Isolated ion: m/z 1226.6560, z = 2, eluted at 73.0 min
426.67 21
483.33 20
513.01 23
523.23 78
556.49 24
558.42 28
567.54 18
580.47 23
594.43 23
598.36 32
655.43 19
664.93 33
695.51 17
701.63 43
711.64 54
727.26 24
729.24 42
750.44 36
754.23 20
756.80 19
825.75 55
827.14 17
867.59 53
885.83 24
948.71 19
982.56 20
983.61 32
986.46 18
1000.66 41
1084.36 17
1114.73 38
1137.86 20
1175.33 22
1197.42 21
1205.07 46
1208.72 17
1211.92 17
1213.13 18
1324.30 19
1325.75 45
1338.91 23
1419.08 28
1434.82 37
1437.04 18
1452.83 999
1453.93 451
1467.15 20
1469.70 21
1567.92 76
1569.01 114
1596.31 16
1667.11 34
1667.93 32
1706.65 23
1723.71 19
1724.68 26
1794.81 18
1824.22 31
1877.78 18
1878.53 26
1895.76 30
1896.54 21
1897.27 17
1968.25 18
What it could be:
1. IVSWATAGVDPQIMGTGPIPASRK, 0.90
Modified residues: none
Formula: C109H178N30O32S
Calculated mass: 2451.2944 Da
Precursor mass error: +1.2 ppm
Share of listed intensity explained: 61%
Bond coverage: 6 of 23
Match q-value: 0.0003
Order taken from the database: I1-V9, P11-I13, G15-T16, G17-I19, P20-K24
Peak assignments: 558.42 = y5 | 701.63 = a7 | 711.64 = b7-H2O | 727.26 = y14²⁺ | 750.44 = y7-H2O | 825.75 = y8 | 867.59 = b9-H2O | 983.61 = y10 | 1000.66 = b10 | 1114.73 = y11 | 1434.82 = y14-H2O | 1452.83 = y14 | 1453.93 = y14 isotope | 1469.70 = b14 | 1567.92 = y15

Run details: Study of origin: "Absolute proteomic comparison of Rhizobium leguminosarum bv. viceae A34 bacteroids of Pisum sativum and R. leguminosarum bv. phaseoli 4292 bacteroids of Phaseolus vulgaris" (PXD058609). Bacteroids purified from nodules, proteins acetone-precipitated, reduced, alkylated, digested with trypsin/Lys-C, spiked with Hi3 Phos B standard; nanoACQUITY UPLC 100 min gradient, LTQ-Orbitrap. Sample details: material: root nodule bacteroids. Protease used: trypsin. Instrument: LTQ Orbitrap (fragmentation by CID). Low-resolution MS/MS; allow 0.5 m/z on fragment masses.